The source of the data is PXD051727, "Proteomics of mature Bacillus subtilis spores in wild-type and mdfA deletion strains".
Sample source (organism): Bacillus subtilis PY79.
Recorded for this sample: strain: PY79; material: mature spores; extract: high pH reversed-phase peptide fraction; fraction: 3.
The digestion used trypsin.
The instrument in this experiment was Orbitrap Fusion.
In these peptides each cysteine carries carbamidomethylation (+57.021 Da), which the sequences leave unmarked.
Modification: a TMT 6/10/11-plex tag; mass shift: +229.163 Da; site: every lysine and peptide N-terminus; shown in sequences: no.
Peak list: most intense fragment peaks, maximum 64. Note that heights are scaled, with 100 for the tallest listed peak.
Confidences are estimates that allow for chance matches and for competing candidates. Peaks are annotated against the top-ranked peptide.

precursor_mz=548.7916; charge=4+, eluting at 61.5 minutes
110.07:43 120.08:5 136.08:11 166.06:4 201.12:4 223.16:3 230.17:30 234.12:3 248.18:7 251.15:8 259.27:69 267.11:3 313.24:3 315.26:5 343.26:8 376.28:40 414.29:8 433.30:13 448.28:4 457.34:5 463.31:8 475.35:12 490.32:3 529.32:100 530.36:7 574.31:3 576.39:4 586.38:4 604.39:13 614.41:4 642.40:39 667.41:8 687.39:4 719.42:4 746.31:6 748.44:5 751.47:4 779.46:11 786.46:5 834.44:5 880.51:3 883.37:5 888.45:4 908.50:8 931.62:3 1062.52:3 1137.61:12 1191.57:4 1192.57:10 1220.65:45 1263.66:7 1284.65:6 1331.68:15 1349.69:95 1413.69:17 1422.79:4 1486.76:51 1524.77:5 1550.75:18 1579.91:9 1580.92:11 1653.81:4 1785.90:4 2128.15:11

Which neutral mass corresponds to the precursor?
First m/z − 1.00728, then × 4: 2191.137 Da.

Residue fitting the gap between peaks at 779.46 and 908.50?
The residue mass of glutamate (E) is 129.04, which matches the gap of 129.04.

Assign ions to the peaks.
[(376.28, "y1"), (475.35, "y2"), (604.39, "y3"), (719.42, "y4"), (834.44, "y5"), (1137.61, "y7"), (1284.65, "y8"), (1413.69, "y9"), (1550.75, "y10"), (343.26, "b1"), (414.29, "b2"), (529.32, "b3"), (642.40, "b4"), (779.46, "b5"), (908.50, "b6"), (457.34, "y2-H2O"), (586.38, "y3-H2O"), (1220.65, "y8-CH4SO"), (1349.69, "y9-CH4SO"), (1486.76, "y10-CH4SO"), (1785.90, "y13-CH4SO"), (1524.77, "b11-CH4SO"), (1653.81, "b12-CH4SO"), (315.26, "a1"), (614.41, "a4"), (751.47, "a5"), (880.51, "a6"), (223.16, "int. LH-CO"), (251.15, "int. LH"), (267.11, "int. HE"), (110.07, "immonium H"), (120.08, "immonium F"), (230.17, "intact tag")]

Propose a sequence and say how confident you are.
LADLHEM[Oxidation]FRDDEVK
How sure: firm, 99%

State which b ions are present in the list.
b1, b2, b3, b4, b5 and b6.